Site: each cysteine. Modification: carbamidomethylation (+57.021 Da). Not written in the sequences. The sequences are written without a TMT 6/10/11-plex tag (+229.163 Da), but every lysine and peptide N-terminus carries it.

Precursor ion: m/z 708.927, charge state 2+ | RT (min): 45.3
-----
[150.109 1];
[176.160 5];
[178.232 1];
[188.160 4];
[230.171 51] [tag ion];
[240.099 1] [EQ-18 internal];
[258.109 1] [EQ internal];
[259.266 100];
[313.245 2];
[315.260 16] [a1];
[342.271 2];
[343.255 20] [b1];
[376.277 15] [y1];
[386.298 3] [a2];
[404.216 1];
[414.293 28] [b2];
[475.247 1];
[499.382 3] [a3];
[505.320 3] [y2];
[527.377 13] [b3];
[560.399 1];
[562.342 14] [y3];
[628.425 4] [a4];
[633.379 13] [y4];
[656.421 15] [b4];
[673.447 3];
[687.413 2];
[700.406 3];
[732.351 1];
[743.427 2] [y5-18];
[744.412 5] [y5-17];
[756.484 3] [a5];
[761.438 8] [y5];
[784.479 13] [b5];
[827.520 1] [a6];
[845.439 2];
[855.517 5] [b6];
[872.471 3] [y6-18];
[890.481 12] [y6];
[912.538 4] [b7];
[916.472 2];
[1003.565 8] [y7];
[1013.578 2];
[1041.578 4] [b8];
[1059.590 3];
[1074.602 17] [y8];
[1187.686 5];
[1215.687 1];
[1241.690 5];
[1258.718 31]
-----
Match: IAIEQAGEK [99%]
Formula: C57[13C]8H111N13[15N]2O19 | Matched intensity: 62% | Backbone bonds with an ion: 8 of 8 | Protein match: Bifunctional purine biosynthesis protein PurH (purH, P12048) | Organism: Bacillus subtilis | Observed mass: 1415.839 Da | Stretches of unproven order: none

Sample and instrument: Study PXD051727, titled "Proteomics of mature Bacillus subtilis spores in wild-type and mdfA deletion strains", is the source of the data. Sample origin: Bacillus subtilis PY79. Conditions of this sample: strain: PY79; material: mature spores; extract: high pH reversed-phase peptide fraction; fraction: 3. Enzyme: trypsin. MS used: Orbitrap Fusion.